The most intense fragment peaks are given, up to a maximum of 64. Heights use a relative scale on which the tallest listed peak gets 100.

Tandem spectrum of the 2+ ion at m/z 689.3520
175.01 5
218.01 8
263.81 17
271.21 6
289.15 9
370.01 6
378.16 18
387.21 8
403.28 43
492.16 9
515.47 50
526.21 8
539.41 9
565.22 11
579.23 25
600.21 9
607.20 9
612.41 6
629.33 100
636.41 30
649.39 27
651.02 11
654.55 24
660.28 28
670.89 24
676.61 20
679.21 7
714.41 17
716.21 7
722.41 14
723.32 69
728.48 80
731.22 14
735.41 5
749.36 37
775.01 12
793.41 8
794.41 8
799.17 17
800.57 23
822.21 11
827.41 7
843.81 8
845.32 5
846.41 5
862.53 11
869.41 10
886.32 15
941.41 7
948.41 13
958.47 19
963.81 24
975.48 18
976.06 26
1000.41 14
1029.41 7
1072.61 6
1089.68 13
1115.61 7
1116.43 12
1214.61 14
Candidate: FDDNSAVLINAAK
Certainty: secure
Runners-up: none found
Precursor error: -3.0 ppm; Share of listed intensity explained: 40%; Bond coverage: 10 of 12; Protein: Large ribosomal subunit protein uL14 (rplN, S7T9L0); Position in protein: 79-91; Order taken from the database: F1-D2, A12-K13
Marked peaks:
175.01 5 ?
218.01 8 y2
263.81 17 ?
271.21 6 y3-18
289.15 9 y3
370.01 6 ?
378.16 18 b3
387.21 8 ?
403.28 43 y4
492.16 9 b4
515.47 50 ?
526.21 8 ?
539.41 9 ?
565.22 11 ?
579.23 25 b5
600.21 9 ?
607.20 9 ?
612.41 6 y6-17
629.33 100 y6
636.41 30 ?
649.39 27 ?
651.02 11 ?
654.55 24 ?
660.28 28 ?
670.89 24 ?
676.61 20 ?
679.21 7 ?
714.41 17 ?
716.21 7 ?
722.41 14 ?
723.32 69 ?
728.48 80 y7
731.22 14 b7-18
735.41 5 ?
749.36 37 b7
775.01 12 ?
793.41 8 ?
794.41 8 ?
799.17 17 ?
800.57 23 ?
822.21 11 ?
827.41 7 ?
843.81 8 ?
845.32 5 b8-17
846.41 5 ?
862.53 11 b8
869.41 10 ?
886.32 15 ?
941.41 7 ?
948.41 13 ?
958.47 19 b9-17
963.81 24 ?
975.48 18 b9
976.06 26 ?
1000.41 14 ?
1029.41 7 ?
1072.61 6 b10-17
1089.68 13 ?
1115.61 7 y11
1116.43 12 ?
1214.61 14 b12-17

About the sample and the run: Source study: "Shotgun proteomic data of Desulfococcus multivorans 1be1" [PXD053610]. Sample organism: Desulfococcus multivorans DSM 2059. Sample conditions: strain: 1be1 (DSM 2059); material: cells; extract: whole-cell lysate, tryptic digest (soluble proteins, shotgun). The proteins underwent trypsin digestion. These spectra were measured on Bruker Daltonics amaZon series. Fragments were measured at unit resolution, so match them within 0.5 m/z.